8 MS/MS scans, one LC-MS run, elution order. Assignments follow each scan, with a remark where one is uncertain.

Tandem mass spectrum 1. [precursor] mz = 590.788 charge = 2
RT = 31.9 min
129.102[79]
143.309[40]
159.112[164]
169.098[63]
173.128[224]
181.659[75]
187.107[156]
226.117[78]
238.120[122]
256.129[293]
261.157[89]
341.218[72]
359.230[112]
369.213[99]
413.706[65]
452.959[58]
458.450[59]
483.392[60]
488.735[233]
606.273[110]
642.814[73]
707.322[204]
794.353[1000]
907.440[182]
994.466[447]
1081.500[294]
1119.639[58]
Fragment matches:
- 261.157: y2 +NK
- 606.273: y5 +TDE
- 707.322: y6 +T
- 794.353: y7 +S
- 907.440: y8 +I
- 994.466: y9 +S
- 1081.500: y10 +S
- 187.107: b2 +VS
- 129.102: y1-H2O
- 488.735: y9-H2O^2
- 169.098: b2-H2O
- 256.129: b3-H2O
- 369.213: b4-H2O
- 159.112: a2
Likeliest peptide: VSSISTTDENK
Reliability: 99%
Formula: C47H81N13O22
Bonds covered: 7 of 10
Order not fixed by the main ion series: T7-E9, N10-K11

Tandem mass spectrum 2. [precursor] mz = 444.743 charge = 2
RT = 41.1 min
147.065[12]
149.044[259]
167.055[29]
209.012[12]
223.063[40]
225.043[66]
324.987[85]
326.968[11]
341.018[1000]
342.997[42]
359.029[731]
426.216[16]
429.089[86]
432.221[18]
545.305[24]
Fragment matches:
- 432.221: y3 +QER
- 545.305: y4 +I
Likeliest peptide: ETIIQER
Reliability: 90%
Formula: C37H65N11O14
Bonds covered: 2 of 6
Order not fixed by the main ion series: E1-I3, Q5-R7

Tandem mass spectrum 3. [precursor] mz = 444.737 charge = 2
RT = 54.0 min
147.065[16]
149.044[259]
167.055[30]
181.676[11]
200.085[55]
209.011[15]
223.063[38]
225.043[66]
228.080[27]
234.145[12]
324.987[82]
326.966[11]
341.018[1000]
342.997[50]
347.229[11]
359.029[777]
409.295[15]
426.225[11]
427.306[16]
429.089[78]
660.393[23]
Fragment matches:
- 234.145: y2 +SK
- 347.229: y3 +L
Likeliest peptide: LSPEDLSK
Reliability: 90%
Formula: C38H65N9O15
Bonds covered: 2 of 7
Order not fixed by the main ion series: L1-D5, S7-K8

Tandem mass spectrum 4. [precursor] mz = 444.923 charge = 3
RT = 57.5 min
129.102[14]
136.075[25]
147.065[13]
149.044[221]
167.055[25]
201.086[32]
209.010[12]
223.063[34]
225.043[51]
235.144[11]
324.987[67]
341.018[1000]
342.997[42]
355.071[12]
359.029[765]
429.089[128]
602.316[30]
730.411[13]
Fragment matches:
- 602.316: y6
- 730.411: y7 +K
- 129.102: y1-H2O
- 235.144: a2
- 136.075: immonium Y
Likeliest peptide: VYNLLKPGEATK
Reliability: 60%

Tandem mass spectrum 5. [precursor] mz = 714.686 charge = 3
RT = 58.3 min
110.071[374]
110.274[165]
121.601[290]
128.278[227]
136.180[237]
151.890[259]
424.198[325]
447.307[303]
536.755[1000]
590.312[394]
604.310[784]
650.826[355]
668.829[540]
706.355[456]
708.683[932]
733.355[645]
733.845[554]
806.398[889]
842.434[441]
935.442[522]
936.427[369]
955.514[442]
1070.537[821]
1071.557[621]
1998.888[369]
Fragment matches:
- 806.398: y7
- 935.442: y8 +E
- 536.755: y9^2 +H
- 842.434: b8
- 955.514: b9 +L
- 1070.537: b10 +D
- 604.310: b11^2 +H
- 668.829: b12^2 +E
- 733.355: b13^2 +E
- 708.683: precursor-H2O^3
- 110.071: immonium H
Likeliest peptide: SRVEEVAALDHEESSSLQR
Reliability: 90%
Formula: C87H144N28O35
Bonds covered: 6 of 18
Order not fixed by the main ion series: S1-A8, S14-R19

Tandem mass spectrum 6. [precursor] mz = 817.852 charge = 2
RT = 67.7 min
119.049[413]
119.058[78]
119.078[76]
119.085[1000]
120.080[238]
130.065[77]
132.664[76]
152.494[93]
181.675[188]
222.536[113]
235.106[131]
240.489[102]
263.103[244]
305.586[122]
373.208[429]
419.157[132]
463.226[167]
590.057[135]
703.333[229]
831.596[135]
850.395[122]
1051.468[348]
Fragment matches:
- 373.208: y3 +PEK
- 703.333: y6 +DSQ
- 850.395: y7 +F
- 1051.468: y9 +SN
- 263.103: b2 +FD
- 419.157: b4-H2O
- 235.106: a2
- 120.080: immonium F
Likeliest peptide: FDSSFSNFDSQPEK
Reliability: 90%
Formula: C72H99N17O27
Bonds covered: 5 of 13
Order not fixed by the main ion series: F1-D2, S3-F5, S6-N7, D9-Q11, P12-K14

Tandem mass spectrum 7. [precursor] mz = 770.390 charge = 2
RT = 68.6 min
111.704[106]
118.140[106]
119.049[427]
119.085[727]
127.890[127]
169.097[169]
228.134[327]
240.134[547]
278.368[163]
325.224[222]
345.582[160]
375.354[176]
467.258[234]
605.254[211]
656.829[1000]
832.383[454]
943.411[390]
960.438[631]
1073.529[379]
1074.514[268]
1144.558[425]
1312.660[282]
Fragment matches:
- 605.254: y5
- 832.383: y7 +NI
- 960.438: y8 +Q
- 1073.529: y9 +I
- 1144.558: y10 +A
- 1312.660: y12 +PA
- 656.829: y12^2
- 228.134: b2 +LN
- 467.258: b5 +PAA
- 943.411: y8-NH3
- 169.097: int. PA
- 240.134: int. PAA
Likeliest peptide: LNPAAIQNIDDAER
Reliability: 90%
Formula: C64H106N20O24
Bonds covered: 6 of 13
Order not fixed by the main ion series: L1-N2, P3-A4, N8-I9, D10-R14

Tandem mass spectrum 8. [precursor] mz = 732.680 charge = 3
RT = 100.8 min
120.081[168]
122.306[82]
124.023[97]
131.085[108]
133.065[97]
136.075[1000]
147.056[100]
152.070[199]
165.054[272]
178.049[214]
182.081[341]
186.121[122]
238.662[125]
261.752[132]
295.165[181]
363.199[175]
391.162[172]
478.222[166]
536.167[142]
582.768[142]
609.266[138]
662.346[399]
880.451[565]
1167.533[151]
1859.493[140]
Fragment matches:
- 363.199: y3 +TSR
- 478.222: y4 +D
- 662.346: y6 +AL
- 880.451: y8 +FA
- 536.167: b5
- 120.081: immonium F
Likeliest peptide: DEGSM(ox)PIQNTNLFAALDTSR
Reliability: 90%
Formula: C91H146N26O35S
Bonds covered: 5 of 19
Order not fixed by the main ion series: D1-M5, P6-L12, F13-A14, A15-L16, T18-R20

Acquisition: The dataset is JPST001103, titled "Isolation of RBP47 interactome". The sample comes from Arabidopsis thaliana. The sample: material: leaf; extract: anti-GFP immunoprecipitate, on-bead tryptic digest. The sample was digested using trypsin. Tandem mass spectra were obtained on LTQ Orbitrap.